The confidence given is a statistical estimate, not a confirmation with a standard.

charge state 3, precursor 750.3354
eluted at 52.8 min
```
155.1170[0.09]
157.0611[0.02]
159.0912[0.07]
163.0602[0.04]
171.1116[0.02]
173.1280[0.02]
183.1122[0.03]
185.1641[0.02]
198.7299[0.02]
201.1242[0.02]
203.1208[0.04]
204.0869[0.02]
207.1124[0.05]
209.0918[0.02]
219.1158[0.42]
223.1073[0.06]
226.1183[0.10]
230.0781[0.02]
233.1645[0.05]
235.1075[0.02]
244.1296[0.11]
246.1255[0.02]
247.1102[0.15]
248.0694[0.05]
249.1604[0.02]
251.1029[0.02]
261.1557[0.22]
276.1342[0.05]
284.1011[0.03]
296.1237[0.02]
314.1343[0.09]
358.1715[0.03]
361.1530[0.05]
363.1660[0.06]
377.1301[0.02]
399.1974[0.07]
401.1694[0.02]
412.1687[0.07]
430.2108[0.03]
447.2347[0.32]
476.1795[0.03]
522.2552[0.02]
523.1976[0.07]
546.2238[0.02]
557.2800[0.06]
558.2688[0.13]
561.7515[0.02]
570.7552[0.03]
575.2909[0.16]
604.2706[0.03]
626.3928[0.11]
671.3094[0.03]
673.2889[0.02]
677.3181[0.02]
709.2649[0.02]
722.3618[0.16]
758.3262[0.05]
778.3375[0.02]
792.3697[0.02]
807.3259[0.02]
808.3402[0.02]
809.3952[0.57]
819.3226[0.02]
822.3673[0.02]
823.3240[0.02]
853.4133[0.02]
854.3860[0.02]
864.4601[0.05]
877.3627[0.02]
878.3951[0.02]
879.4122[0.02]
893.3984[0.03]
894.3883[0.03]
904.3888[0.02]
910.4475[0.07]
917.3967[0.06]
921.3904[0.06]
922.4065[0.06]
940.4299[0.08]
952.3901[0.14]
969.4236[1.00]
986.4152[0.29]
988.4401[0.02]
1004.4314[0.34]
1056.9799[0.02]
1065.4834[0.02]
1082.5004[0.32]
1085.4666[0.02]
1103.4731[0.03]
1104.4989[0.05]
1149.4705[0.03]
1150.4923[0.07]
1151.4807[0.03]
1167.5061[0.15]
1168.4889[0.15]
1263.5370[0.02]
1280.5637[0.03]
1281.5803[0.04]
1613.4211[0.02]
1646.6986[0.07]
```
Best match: M[Oxidation]VNDKPTDSYLC[Carbamidomethyl]SFQWNK - 99%
Calculated mass: 2247.9929 Da
Intensity explained: 73%
Bonds covered: 13 of 17
Source protein: V-type proton ATPase subunit C (SMACR_08457, A0A8S8ZI23)
Taxon: Sordaria macrospora
Precursor neutral mass: 2247.984 Da
Order not fixed by the main ion series: M1-V2, P6-D8, N17-K18
Interpreted peaks: 969.4236 is y_7, 809.3952 is y_6, 219.1158 is a_2, 1004.4314 is b_9, 1082.5004 is y_8, 447.2347 is y_3, 986.4152 is b_9-H2O, 261.1557 is y_2, 722.3618 is y_5, 575.2909 is y_4, 247.1102 is b_2, 1167.5061 is b_10, 952.3901 is y_7-NH3, 558.2688 is y_4-NH3, 244.1296 is y_2-NH3, 314.1343 is int(PTD), 940.4299 is b_9-CH4SO, 159.0912 is imm. W, 523.1976 is int(C[Carbamidomethyl]SFQ), 557.2800 is y_4-H2O, 917.3967 is b_8, 223.1073 is int(SY-CO), 363.1660 is int(SFQ), 361.1530 is b_3, 248.0694 is int(C[Carbamidomethyl]S), 276.1342 is int(FQ), 207.1124 is int(SF-CO), 430.2108 is y_3-NH3, 604.2706 is b_5, 476.1795 is b_4, 1280.5637 is b_11, 183.1122 is b_2-CH4SO, 1149.4705 is b_10-H2O, 358.1715 is int(NDK), 1263.5370 is b_11-NH3, 1065.4834 is y_8-NH3, 296.1237 is int(PTD-H2O), 878.3951 is y_14-H2O^2+, 235.1075 is int(SF), 251.1029 is int(SY), 230.0781 is int(ND), 792.3697 is y_6-NH3

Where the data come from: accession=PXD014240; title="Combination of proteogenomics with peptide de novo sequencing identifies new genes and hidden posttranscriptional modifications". Species of origin: Sordaria macrospora. Recorded for this sample: strain: R19027 (wild type); genotype: wild type; genome: PRJNA391581; material: mycelium; time: 7 days; medium: BMM liquid medium; method: trypsin digestion, pH 8. The protease here was trypsin.